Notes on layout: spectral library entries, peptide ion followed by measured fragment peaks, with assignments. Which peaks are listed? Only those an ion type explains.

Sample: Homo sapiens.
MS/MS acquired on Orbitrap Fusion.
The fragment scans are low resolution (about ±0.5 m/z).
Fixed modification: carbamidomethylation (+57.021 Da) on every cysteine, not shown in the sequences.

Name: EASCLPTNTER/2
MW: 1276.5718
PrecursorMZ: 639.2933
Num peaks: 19
173.1 6 a2
175.1 12 y1
201.1 8 b2
270.1 8 b3-H2O
359.3 5 y6++
405.2 5 y3
430.3 5 b4-H2O
519.4 5 y4
543.3 5 b5-H2O
620.4 5 y5
700.4 12 y6-NH3
717.4 100 y6
718.4 33 y6 M+1
830.5 18 y7
831.5 7 y7 M+1
990.6 9 y8
991.5 5 y8 M+1
1077.6 14 y9
1078.6 7 y9 M+1
Confidence: very high

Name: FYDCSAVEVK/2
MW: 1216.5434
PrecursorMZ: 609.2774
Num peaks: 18
129.1 22 y1-H2O
136.0 100 immonium Y
147.0 26 y1
229.1 10 y2-NH3
246.1 21 y2
283.1 75 a2
311.1 11 b2
357.1 23 y3-H2O
375.1 18 y3
426.2 10 b3
474.2 16 y4
545.3 12 y5
632.3 14 y6
775.3 13 y7-NH3
792.3 17 y7
907.3 43 y8
908.3 15 y8 M+1
1070.4 12 y9
Confidence: very high